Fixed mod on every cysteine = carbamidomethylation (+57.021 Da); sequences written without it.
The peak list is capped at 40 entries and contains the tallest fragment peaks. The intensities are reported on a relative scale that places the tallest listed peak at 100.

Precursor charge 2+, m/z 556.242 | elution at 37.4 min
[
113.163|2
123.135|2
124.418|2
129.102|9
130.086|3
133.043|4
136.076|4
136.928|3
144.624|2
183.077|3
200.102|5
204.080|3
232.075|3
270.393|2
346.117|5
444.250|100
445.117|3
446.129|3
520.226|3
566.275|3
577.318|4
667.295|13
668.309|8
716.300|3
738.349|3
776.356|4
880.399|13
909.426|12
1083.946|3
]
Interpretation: CANVFCGAGR
Posterior probability: 80%
Could also be: none close
Observed mass: 1110.469 Da
Explained peaks: [(880.399, "y_8"), (667.295, "y_6"), (346.117, "b_3"), (133.043, "a_1"), (232.075, "b_2"), (204.080, "a_2"), (520.226, "y_5")]

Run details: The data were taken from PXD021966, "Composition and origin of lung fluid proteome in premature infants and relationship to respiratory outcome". Taxonomy: Homo sapiens. Sample details: material: tracheal aspirate; clinical group: intubated premature infant with lung injury. Digestion enzyme: trypsin. Instrument = Q Exactive; fragmentation = HCD.